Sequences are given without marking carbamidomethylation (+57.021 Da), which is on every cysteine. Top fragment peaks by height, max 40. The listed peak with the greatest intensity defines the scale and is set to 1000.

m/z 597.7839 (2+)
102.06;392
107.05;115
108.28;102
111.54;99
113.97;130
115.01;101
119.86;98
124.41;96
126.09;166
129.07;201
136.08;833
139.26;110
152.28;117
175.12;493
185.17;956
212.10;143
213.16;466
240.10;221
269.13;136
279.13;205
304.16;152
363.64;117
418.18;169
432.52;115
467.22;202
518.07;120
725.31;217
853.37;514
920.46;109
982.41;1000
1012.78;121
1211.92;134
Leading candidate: VLEQEEYER
Est. probability: 0.99
PTMs: none; Chemical formula: C51H79N13O20; Bond coverage: 6 of 8; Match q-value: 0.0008; Precursor neutral mass: 1193.553 Da; Specificity: one end was not made by the enzyme
Identified fragments: {"y1": 175.12, "y2": 304.16, "y3": 467.22, "y5": 725.31, "y6": 853.37, "y7": 982.41, "b2": 213.16, "y6-H2O++": 418.18, "a2": 185.17, "imm E": 102.06, "imm Y": 136.08}

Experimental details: The sample derives from Brugia malayi. Sample details: material: whole worms; time: adult female; treatment: PNGase F deglycosylation in 18O water; extract: total tryptic peptides (no enrichment). Protein digestion was performed with trypsin. MS2 spectra: HCD, acquired on Q Exactive.